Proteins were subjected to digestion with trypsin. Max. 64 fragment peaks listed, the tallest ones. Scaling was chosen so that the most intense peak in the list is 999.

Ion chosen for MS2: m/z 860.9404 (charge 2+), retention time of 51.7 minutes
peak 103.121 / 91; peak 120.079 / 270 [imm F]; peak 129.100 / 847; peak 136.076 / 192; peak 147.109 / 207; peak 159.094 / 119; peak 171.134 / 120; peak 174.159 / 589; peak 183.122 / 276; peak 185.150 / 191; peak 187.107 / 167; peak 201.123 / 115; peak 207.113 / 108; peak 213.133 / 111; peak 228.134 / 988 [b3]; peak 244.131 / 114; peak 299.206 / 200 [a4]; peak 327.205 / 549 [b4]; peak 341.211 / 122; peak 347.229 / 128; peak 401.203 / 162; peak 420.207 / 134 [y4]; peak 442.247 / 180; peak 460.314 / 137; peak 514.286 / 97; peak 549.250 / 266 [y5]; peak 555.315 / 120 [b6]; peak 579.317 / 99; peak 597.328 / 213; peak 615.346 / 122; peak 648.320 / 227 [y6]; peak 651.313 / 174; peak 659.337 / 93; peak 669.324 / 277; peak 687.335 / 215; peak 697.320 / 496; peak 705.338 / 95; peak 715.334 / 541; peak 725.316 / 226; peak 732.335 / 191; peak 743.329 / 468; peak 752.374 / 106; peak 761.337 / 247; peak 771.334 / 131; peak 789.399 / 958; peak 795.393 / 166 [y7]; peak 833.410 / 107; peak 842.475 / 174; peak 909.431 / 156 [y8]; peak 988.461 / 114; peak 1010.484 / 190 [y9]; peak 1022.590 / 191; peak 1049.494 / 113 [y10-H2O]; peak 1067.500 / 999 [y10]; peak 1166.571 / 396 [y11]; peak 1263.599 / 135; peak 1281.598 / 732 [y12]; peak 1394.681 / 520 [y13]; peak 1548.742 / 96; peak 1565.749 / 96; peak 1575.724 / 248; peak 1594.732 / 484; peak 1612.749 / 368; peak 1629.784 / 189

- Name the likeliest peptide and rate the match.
  GAVVIDVGTNFVEDASK (prob. 0.99)

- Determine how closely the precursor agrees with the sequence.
  From the calculated m/z, 860.9412, an error of -1.0 ppm follows.

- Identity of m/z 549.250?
  At m/z 549.250: y5, corresponding to the last 5 residues (EDASK), charge 1+.

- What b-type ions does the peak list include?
  b3, b4 and b6.

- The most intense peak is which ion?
  m/z 1067.500 is assigned as y10, that is, the last 10 residues (GTNFVEDASK), charge 1+.